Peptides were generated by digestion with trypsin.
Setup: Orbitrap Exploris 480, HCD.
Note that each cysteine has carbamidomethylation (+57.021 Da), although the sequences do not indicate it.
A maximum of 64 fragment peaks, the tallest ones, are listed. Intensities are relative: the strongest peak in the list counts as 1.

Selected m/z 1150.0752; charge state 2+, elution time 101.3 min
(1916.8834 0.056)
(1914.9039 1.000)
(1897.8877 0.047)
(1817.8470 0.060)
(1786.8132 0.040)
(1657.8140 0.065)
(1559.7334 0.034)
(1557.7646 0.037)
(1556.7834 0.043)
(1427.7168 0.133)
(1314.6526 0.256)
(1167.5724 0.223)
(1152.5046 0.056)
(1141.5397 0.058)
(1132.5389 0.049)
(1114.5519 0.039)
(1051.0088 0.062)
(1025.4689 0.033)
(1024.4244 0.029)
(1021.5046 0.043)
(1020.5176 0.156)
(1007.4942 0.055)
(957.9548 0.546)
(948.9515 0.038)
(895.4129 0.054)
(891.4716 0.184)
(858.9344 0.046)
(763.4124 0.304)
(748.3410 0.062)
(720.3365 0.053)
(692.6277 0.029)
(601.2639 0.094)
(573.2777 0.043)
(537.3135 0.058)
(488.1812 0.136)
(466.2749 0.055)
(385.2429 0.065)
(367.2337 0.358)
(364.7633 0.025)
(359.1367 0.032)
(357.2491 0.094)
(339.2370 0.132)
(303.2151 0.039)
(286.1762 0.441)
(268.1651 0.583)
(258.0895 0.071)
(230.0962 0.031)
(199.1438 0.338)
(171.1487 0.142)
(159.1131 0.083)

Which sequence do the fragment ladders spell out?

Precursor m/z 1150.0752, charge 2+, neutral mass 2298.136 Da.

We read the y series from the C-terminus, starting from water plus a proton (19.018):
y2 303.2151: +284.1973 = a mass that would fit K + R
y3 466.2749: +163.0598 = Y
y4 537.3135: +71.0386 = A
y6 763.4124: +226.0989 = a mass that would fit E + P
y7 891.4716: +128.0592 = Q
y8 1020.5176: +129.0460 = E
y9 1167.5724: +147.0548 = F
y10 1314.6526: +147.0802 = F
y11 1427.7168: +113.0642 = L/I
y13 1657.8140: +230.0972 = a mass that would fit E + T, or M + V
y14 1817.8470: +160.0330 = C(+57.02)
y15 1914.9039: +97.0569 = P
Remainder from the last y ion to MH+: 384.24 = an open gap

Take a proton (1.007) as the start and read the b series from the N-terminus:
b2 199.1438: +198.1365 = possibly V + V
b3 286.1762: +87.0324 = S
b4 385.2429: +99.0667 = V

That gives <198.1365>SVPC<230.0972>LFFEQ<226.0989>AY<284.1973>; these steps do not settle the rest. Leu and Ile weigh the same, so both are written L.

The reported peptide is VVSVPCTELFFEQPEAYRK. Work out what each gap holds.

198.1365: VV, 198.137 by calculation
230.0972: TE, 230.090 by calculation
226.0989: PE, 226.095 by calculation
284.1973: RK, 284.196 by calculation
Calculated mass 2298.135 Da; observed 2298.136 Da.

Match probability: 0.99
Fragment assignments: y2 +RK = 303.22, y3 +Y = 466.27, y4 +A = 537.31, y6 +PE = 763.41, y7 +Q = 891.47, y8 +E = 1020.52, y9 +F = 1167.57, y10 +F = 1314.65, y11 +L = 1427.72, y12 +E = 1556.78, y13 +T = 1657.81, y14 +C = 1817.85, y15 +P = 1914.90, y15^2 = 957.95, y16^2 +V = 1007.49, y17^2 +S = 1051.01, b2 +VV = 199.14, b3 +S = 286.18, b4 +V = 385.24, y15-NH3 = 1897.89, y15-H2O^2 = 948.95, b3-H2O = 268.17, b4-H2O = 367.23, b10-H2O = 1114.55, a2 = 171.15, a4 = 357.25, precursor-NH3^2 = 1141.54, internal-PC-CO = 230.10, internal-PC = 258.09, internal-PCT = 359.14, internal-PCTE = 488.18, internal-PCTEL = 601.26